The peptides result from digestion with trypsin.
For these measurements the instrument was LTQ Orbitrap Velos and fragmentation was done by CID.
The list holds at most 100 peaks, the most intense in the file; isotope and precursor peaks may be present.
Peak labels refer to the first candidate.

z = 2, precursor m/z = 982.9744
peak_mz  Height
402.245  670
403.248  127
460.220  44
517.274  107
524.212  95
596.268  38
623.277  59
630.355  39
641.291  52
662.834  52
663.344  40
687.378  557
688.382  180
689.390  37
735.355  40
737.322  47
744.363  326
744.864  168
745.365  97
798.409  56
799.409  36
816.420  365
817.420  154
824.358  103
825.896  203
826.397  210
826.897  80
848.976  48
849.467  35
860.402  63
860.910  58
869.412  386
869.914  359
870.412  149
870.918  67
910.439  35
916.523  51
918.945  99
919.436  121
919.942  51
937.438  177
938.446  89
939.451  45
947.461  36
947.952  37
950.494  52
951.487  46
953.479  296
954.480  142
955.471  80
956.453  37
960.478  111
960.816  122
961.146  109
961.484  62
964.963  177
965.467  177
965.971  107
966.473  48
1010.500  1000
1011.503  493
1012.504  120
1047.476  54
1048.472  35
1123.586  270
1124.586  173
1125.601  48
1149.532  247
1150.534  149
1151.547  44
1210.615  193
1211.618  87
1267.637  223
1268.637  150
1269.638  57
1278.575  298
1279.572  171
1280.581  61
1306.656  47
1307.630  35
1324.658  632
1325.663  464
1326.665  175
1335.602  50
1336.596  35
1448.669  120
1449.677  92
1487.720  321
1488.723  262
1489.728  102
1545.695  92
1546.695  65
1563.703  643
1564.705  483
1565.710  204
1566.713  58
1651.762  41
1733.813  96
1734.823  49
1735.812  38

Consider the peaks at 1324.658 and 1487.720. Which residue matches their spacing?
The residue mass of tyrosine (Y) is 163.063, which matches the gap of 163.062.

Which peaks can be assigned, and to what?
m/z 402.245: y4
m/z 517.274: y5 +D
m/z 630.355: y6 +L
m/z 687.378: y7 +G
m/z 816.420: y8 +E
m/z 953.479: y9 +H
m/z 1010.500: y10 +G
m/z 1123.586: y11 +I
m/z 1210.615: y12 +S
m/z 1267.637: y13 +G
m/z 1324.658: y14 +G
m/z 662.834: y14 2+
m/z 1487.720: y15 +Y
m/z 744.363: y15 2+
m/z 825.896: y16 2+ +Y
m/z 869.412: y17 2+ +S
m/z 918.945: y18 2+ +V
m/z 947.461: y19 2+ +G
m/z 641.291: b6
m/z 1149.532: b12
m/z 1278.575: b13 +E
m/z 1335.602: b14 +G
m/z 1448.669: b15 +L
m/z 1563.703: b16 +D
m/z 1733.813: b18 +GL
m/z 798.409: y8-H2O
m/z 1306.656: y14-H2O
m/z 1307.630: y14-NH3
m/z 735.355: y15-H2O 2+
m/z 860.402: y17-H2O 2+
m/z 910.439: y18-NH3 2+
m/z 460.220: b5-H2O
m/z 623.277: b6-H2O
m/z 737.322: b8-H2O
m/z 824.358: b9-H2O
m/z 937.438: b10-H2O
m/z 1545.695: b16-H2O
m/z 403.248: y4 iso1
m/z 688.382: y7 iso1
m/z 689.390: y7 iso2
m/z 744.864: y15 2+ iso1
m/z 745.365: y15 2+ iso2
m/z 799.409: y8-H2O iso1
m/z 817.420: y8 iso1
m/z 826.397: y16 2+ iso1
m/z 826.897: y16 2+ iso2
m/z 860.910: y17-H2O 2+ iso1
m/z 869.914: y17 2+ iso1
m/z 870.412: y17 2+ iso2
m/z 870.918: y17 2+ iso3
m/z 938.446: b10-H2O iso1
m/z 939.451: b10-H2O iso2
m/z 954.480: y9 iso1
m/z 1011.503: y10 iso1
m/z 1012.504: y10 iso2
m/z 1124.586: y11 iso1
m/z 1150.534: b12 iso1
m/z 1151.547: b12 iso2
m/z 1211.618: y12 iso1
m/z 1268.637: y13 iso1
m/z 1269.638: y13 iso2
m/z 1279.572: b13 iso1
m/z 1280.581: b13 iso2
m/z 1325.663: y14 iso1
m/z 1326.665: y14 iso2
m/z 1336.596: b14 iso1
m/z 1449.677: b15 iso1
m/z 1488.723: y15 iso1
m/z 1489.728: y15 iso2
m/z 1546.695: b16-H2O iso1
m/z 1564.705: b16 iso1
m/z 1565.710: b16 iso2
m/z 1566.713: b16 iso3
m/z 1734.823: b18 iso1
m/z 1735.812: b18 iso2

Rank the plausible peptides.
AGVSYYGGSIGHEGLDGLGR
P(correct): 99%

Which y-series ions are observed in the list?
y4, y5, y6, y7, y8, y9, y10, y11, y12, y13, y14, y15, y16, y17, y18 and y19.

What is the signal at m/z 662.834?
m/z 662.834 is assigned as y14 2+, that is, the last 14 residues (GGSIGHEGLDGLGR), charge 2+.

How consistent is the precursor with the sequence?
Theoretical m/z = 982.9767, thus error = -2.3 ppm.

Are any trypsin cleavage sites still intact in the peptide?
Missed sites: 0.